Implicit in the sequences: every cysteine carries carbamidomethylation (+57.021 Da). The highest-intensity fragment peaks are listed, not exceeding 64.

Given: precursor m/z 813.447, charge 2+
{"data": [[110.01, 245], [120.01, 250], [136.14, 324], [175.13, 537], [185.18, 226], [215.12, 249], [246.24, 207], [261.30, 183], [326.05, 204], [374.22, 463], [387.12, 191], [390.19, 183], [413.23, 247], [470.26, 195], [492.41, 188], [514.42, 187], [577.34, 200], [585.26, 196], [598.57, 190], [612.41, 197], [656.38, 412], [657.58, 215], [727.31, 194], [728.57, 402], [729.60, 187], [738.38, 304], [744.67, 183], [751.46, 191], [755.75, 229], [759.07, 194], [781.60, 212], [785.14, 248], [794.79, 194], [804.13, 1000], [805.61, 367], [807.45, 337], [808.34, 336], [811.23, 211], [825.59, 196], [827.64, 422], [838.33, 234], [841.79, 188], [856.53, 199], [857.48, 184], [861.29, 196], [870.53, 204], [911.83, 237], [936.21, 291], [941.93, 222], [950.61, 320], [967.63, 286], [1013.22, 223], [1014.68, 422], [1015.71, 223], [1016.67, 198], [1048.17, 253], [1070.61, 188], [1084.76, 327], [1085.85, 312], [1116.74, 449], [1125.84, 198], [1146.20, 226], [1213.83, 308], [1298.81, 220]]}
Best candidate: VAELEEQVQLLAQR
Probability: 90%
Elemental formula: C70H120N20O24
Theoretical neutral mass: 1624.8784 Da
Explained intensity: 25%
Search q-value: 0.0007
Observed mass: 1624.879 Da
Assignments:
- prec-18(2+), 804.13
- y1, 175.13
- y3, 374.22
- y7, 827.64
- y6, 728.57
- y9, 1084.76
- y10, 1213.83
- b4, 413.23
- b7-18, 781.60
- y6+i, 729.60
- a5, 514.42

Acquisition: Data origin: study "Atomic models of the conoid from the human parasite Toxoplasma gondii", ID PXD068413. Source species: Toxoplasma gondii. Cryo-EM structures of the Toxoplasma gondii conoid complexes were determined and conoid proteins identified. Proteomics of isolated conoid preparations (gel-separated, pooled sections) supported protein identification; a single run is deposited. The digestion used trypsin. Data acquired on Orbitrap Eclipse. Fragments were measured at unit resolution, so match them within 0.5 m/z.